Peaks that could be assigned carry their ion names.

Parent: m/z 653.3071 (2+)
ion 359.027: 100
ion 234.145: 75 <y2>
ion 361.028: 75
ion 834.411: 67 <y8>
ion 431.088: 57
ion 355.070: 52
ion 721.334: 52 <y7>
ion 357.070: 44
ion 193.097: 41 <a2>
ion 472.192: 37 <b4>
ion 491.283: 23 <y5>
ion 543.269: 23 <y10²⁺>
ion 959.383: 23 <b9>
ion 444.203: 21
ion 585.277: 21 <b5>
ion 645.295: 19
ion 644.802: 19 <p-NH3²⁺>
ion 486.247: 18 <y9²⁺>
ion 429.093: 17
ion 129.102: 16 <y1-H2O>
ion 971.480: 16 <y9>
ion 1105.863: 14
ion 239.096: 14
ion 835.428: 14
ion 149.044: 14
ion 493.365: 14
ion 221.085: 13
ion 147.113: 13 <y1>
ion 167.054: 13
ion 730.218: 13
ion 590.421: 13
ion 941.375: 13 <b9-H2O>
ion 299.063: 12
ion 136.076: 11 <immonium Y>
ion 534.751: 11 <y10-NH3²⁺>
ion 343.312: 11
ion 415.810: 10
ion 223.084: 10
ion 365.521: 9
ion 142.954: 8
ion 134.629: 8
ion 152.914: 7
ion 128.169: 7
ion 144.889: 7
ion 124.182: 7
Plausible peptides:
  GYNHIDDSGISK (99%)
PTMs: none
Theoretical neutral mass: 1304.5997 Da
Mass error: -0.0 ppm
Taxon: Trichoplusia ni
Precursor neutral mass: 1304.600 Da
Order not fixed by the main ion series: G1-Y2, S8-G9

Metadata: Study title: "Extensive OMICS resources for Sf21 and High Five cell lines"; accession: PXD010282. The study covers Spodoptera frugiperda and Trichoplusia ni. Sample details: strain: High Five; material: cells; extract: tryptic peptides, high pH reversed-phase prefractionated; method: MaxQuant Andromeda peak list, HCD FTMS. Proteins were subjected to digestion with trypsin. Fragments with a clear isotope pattern were recalculated as singly charged ions.